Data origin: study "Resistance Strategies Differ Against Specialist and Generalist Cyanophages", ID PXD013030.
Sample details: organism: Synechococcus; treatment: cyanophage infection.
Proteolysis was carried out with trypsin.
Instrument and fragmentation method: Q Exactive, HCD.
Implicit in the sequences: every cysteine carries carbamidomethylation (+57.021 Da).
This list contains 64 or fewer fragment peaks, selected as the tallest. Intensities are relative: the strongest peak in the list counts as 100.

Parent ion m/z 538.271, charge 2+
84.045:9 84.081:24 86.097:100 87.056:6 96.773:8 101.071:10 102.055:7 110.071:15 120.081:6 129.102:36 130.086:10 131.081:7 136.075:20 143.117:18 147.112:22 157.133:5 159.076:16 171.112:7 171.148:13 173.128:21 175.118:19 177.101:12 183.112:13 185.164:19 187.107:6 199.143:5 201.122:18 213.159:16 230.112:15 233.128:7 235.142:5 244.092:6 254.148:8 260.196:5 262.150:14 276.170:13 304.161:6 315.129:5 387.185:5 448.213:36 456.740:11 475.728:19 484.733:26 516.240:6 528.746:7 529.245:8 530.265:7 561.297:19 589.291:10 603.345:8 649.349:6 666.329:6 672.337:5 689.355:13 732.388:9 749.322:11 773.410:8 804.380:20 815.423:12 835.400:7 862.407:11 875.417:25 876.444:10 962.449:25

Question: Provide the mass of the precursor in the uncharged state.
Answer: (m/z − 1.00728) × 2 = 1074.527 Da.

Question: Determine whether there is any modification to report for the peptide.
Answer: No, nothing to report.

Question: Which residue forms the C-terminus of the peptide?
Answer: Arginine, R.

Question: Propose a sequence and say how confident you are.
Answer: LSADQIGESR
Confidence: 99%

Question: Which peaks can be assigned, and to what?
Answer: 84.045 E-H2O immonium; 86.097 L/I immonium; 101.071 Q immonium; 102.055 E immonium; 173.128 a2; 175.118 y1; 183.112 b2-H2O; 201.122 b2; 254.148 b3-H2O; 262.150 y2; 315.129 int(ADQ); 387.185 b4; 448.213 y4; 561.297 y5; 689.355 y6; 804.380 y7; 875.417 y8; 962.449 y9